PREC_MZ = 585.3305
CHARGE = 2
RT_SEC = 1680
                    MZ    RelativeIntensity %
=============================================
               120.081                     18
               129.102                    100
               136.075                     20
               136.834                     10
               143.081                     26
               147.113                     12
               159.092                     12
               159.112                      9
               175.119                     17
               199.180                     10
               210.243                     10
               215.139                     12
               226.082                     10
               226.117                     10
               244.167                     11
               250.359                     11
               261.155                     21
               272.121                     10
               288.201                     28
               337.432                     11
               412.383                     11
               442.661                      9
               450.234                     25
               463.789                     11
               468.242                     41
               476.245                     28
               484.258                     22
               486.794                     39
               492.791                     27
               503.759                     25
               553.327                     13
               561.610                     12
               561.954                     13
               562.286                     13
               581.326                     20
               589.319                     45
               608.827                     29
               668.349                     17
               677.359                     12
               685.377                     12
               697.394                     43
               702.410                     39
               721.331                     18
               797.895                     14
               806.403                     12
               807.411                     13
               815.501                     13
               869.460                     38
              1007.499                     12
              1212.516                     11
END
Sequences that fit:
1) (-17.03)-QDKLILSQNK (almost certain)
Modifications: cyclisation to pyroglutamate on the N-terminus
Formula: C51H88N14O17
Theoretical neutral mass: 1168.6452 Da
Matched intensity: 39%
Backbone bonds with an ion: 6 of 9
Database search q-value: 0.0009
Measured neutral mass: 1168.646 Da
Order not shown by the fragments: Q1-K3, S7-Q8
Ion assignments: 147.113 y1, 261.155 y2, 476.245 y4, 589.319 y5, 702.410 y6, 815.501 y7, 468.242 b4, 581.326 b5, 129.102 y1-H2O, 685.377 y6-NH3, 463.789 y8-NH3(2+), 450.234 b4-H2O, 503.759 b9-NH3(2+)

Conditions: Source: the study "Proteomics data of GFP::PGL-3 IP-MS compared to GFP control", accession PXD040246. Source species: Caenorhabditis elegans. Immunoprecipitation-mass spectrometry was used to identify protein components of PGL granules in heat-stressed Caenorhabditis elegans embryos. GFP::PGL-3 was pulled down with GFP-Trap beads from extracts of embryos grown at 26 °C and compared with a GFP-only control pull-down. The sample: material: embryos; treatment: heat stress (26 °C); extract: GFP-Trap immunoprecipitation. Proteolysis: trypsin. Acquisition: HCD on Orbitrap Exploris 480.